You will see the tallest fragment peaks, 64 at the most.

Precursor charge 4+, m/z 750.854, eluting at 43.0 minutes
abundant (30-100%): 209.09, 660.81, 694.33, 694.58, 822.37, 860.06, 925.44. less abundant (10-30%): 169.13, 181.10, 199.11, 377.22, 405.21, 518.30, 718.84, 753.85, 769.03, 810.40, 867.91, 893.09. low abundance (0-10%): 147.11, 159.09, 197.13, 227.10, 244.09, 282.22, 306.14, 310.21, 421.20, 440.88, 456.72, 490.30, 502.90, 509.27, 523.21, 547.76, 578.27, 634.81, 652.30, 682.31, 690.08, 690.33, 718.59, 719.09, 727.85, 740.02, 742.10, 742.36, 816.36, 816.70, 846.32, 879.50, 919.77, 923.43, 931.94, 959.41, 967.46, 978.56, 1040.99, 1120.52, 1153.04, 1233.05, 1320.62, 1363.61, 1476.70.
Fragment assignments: 147.11 = y1; 159.09 = immonium W; 169.13 = PV-CO internal; 197.13 = PV internal; 199.11 = a2; 209.09 = b2-H2O; 227.10 = b2; 244.09 = QD internal; 306.14 = b3-H2O; 310.21 = PVI internal; 405.21 = b4-H2O; 440.88 = y11 3+; 502.90 = y12 3+; 509.27 = y4; 518.30 = b5-H2O; 547.76 = y9 2+; 652.30 = y11-NH3 2+; 660.81 = y11 2+; 682.31 = b12-H2O 2+; 694.33 = y17 3+; 718.59 = y24 4+; 718.84 = y24 4+ iso1; 719.09 = y24 4+ iso2; 740.02 = y18 3+; 753.85 = y12 2+; 769.03 = y19 3+; 810.40 = y13 2+; 822.37 = y20 3+; 860.06 = y21 3+; 867.91 = y14 2+; 893.09 = y22 3+; 923.43 = y15-NH3 2+; 925.44 = y23 3+; 931.94 = y15 2+; 967.46 = y16 2+; 1040.99 = y17 2+; 1120.52 = b10-H2O; 1153.04 = y19 2+; 1233.05 = y20 2+; 1320.62 = y11; 1363.61 = b23 2+; 1476.70 = b13-H2O
Sequence: EPPVIC[Carbamidomethyl]SHFAQDLWPEQGREDSFQK [99%]
Modifications: carbamidomethylation on C6
Formula: C133H194N36O42S
Calculated monoisotopic mass: 2999.3872 Da
Matched intensity: 76%
Backbone bonds with an ion: 18 of 24
Measured neutral mass: 2999.387 Da

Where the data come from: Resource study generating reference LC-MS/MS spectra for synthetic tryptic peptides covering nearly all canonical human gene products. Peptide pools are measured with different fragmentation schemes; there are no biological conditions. Conditions of this sample: run type: standard. The technique used to fragment the peptides was HCD. The sample consists of synthetic peptides.